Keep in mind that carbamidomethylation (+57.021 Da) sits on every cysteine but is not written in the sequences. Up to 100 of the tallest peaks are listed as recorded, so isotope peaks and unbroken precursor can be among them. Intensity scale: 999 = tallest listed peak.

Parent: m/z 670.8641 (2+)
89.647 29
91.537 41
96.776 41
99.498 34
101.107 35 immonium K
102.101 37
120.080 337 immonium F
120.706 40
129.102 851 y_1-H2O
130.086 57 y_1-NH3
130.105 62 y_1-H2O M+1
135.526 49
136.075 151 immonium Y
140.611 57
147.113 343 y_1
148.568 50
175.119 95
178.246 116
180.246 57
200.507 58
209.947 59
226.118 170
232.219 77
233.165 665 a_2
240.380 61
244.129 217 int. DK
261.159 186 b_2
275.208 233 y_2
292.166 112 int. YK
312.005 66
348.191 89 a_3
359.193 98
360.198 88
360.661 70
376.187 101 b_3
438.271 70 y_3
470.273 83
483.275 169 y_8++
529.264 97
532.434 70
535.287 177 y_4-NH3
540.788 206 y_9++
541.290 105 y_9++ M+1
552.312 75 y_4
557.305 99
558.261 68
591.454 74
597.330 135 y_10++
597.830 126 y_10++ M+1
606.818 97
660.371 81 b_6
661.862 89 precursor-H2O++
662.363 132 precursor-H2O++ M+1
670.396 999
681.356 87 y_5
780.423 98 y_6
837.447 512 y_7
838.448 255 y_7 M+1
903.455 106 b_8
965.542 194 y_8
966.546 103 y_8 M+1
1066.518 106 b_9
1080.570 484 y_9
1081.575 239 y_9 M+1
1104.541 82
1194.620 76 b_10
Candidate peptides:
  FLDKGVENYKK - 0.99
Modified residues: none; Formula: C62H97N15O18; Theoretical neutral mass: 1339.7136 Da; Error: +0.0 ppm; Bond coverage: 10 of 10; Precursor neutral mass: 1339.714 Da; Order not shown by the fragments: none

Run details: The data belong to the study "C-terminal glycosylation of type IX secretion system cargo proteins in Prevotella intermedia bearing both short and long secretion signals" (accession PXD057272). Organism: Prevotella intermedia ATCC 25611 = DSM 20706. The sample: strain: ATCC 25611; medium: brain-heart infusion and tryptic soy broth with hemin, vitamin K and cysteine; time: 24 h growth. Proteins were cut into peptides with trypsin. Run on Orbitrap Fusion Lumos.